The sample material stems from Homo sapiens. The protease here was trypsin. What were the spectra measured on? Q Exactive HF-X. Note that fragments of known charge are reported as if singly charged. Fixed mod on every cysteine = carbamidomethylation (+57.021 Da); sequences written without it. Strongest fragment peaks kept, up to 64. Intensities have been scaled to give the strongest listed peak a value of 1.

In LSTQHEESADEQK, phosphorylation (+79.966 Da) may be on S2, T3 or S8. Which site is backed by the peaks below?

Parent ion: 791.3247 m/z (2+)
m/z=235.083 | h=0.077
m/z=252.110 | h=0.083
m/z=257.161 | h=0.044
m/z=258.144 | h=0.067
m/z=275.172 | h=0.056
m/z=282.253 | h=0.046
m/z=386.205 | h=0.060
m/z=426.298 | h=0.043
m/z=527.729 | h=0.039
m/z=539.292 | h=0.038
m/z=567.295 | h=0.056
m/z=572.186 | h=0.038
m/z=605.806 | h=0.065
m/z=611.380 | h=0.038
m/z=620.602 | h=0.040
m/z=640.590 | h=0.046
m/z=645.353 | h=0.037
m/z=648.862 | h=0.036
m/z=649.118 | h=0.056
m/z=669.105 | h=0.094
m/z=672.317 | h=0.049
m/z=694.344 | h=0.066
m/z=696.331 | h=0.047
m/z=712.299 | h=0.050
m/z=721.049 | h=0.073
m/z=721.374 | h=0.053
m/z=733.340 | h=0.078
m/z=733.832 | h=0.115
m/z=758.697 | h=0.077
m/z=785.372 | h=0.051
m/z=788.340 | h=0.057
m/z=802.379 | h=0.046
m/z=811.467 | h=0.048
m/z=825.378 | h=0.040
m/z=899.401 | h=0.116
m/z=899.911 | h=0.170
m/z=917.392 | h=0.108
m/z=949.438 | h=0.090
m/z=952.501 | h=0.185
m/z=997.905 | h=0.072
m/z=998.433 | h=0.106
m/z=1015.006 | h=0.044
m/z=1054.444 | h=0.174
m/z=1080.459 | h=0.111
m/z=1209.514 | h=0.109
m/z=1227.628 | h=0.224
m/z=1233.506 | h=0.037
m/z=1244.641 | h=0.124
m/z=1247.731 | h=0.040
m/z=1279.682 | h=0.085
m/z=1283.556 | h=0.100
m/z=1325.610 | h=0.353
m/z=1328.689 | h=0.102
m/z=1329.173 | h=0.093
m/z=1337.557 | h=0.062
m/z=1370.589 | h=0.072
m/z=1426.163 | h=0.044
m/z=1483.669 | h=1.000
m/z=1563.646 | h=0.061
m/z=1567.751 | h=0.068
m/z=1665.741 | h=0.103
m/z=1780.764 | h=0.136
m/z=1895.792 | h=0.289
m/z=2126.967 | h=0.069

The site that agrees with b5 at 567.295, b6 at 696.331 and b7 at 825.378 is S8 and not T3. With the modification on S8 there is a fit to b5 at 567.295, b6 at 696.331 and b7 at 825.378; with it on S2 there is not. The residue carrying it is S8: LSTQHEES[+79.9663]ADEQK.

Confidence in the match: very strong, 99%
Ions assigned: y9-H3PO4 = 1054.444 | b10-H3PO4 = 1080.459 | b11-H3PO4 = 1209.514 | y8-H3PO4 = 917.392 | y11-H3PO4 = 1283.556 | y12-H3PO4 = 1370.589 | y2-NH3 = 258.144 | b12-H3PO4 = 1337.557 | y3-H2O = 386.205 | y7-H3PO4 = 788.340 | b5 = 567.295 | y2 = 275.172 | b6 = 696.331 | y2-H2O = 257.161 | b7 = 825.378 | y9-H3PO4(2+) = 527.729 | a5 = 539.292